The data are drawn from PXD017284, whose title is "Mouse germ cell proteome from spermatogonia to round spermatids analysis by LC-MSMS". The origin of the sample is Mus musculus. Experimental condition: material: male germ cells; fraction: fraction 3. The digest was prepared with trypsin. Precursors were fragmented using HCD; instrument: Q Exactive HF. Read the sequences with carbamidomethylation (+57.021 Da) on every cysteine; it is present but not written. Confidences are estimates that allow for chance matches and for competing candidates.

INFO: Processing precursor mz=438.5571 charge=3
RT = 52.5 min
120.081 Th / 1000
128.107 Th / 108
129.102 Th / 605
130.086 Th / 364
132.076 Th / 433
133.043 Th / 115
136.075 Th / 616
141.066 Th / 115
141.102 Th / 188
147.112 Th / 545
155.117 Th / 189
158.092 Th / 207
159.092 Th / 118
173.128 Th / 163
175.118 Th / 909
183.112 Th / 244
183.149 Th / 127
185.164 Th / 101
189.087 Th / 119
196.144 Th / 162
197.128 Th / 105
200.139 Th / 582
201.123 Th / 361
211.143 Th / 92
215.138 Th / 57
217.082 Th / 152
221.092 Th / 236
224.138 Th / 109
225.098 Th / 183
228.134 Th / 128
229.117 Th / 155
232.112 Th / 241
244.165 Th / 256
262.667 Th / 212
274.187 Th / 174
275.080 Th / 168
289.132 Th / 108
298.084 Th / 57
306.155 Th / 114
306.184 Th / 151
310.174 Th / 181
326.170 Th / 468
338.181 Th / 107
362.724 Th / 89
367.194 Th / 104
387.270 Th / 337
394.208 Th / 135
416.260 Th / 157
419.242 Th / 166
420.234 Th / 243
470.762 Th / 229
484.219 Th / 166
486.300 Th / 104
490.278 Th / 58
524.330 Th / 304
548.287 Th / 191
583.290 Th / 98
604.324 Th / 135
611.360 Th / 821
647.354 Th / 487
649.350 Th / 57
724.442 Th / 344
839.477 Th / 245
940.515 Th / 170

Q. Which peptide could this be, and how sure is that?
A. NCVTDISHLVR (very high, 99%)

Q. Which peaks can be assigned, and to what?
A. 133.043 imm. C(cam) | 158.092 y1-NH3+ | 175.118 y1+ | 262.667 y4++ | 274.187 y2+ | 275.080 b2+ | 306.184 y5++ | 338.181 internal-ISH | 362.724 y6++ | 387.270 y3+ | 420.234 y7++ | 470.762 y8++ | 524.330 y4+ | 611.360 y5+ | 724.442 y6+ | 839.477 y7+ | 940.515 y8+

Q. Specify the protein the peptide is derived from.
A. Nuclear autoantigenic sperm protein (Nasp, Q99MD9), residues 693 to 703.

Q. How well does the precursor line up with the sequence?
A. Theory gives m/z 438.5592; the error is then -4.8 ppm.